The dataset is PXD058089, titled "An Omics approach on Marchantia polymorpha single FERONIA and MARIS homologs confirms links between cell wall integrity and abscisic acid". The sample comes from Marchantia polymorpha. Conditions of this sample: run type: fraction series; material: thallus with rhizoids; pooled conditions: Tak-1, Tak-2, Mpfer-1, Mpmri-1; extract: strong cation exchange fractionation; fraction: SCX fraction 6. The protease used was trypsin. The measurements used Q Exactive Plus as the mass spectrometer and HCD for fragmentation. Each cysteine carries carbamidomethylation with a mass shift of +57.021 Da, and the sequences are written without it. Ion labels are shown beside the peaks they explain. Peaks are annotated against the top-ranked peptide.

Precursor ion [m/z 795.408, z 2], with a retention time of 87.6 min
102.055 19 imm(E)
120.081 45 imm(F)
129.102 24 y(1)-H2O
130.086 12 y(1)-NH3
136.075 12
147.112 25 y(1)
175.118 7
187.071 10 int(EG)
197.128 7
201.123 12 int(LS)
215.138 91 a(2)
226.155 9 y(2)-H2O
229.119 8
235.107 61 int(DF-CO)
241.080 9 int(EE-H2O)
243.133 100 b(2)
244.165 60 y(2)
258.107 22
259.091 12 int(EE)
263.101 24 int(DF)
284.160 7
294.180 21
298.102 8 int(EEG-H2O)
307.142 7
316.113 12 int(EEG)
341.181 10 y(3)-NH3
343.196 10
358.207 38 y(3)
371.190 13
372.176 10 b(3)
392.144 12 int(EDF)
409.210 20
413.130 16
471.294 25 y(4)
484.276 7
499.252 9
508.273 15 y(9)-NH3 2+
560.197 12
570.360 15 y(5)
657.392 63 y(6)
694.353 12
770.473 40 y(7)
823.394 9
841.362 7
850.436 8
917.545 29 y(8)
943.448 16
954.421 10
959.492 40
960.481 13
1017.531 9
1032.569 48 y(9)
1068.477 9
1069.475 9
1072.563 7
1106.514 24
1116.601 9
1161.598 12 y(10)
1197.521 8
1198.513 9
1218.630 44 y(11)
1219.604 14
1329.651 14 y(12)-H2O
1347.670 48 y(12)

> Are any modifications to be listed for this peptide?
Modifications to report: none.

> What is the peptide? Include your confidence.
LEEGEDFLSVLNPK
Confidence: firm, 99%
Lower-ranked matches: none

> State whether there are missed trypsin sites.
None present.

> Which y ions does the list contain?
y1, y2, y3, y4, y5, y6, y7, y8, y9, y10, y11 and y12.

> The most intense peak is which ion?
The peak at m/z 243.133 comes from b(2), that is, the first 2 residues (LE), charge 1+.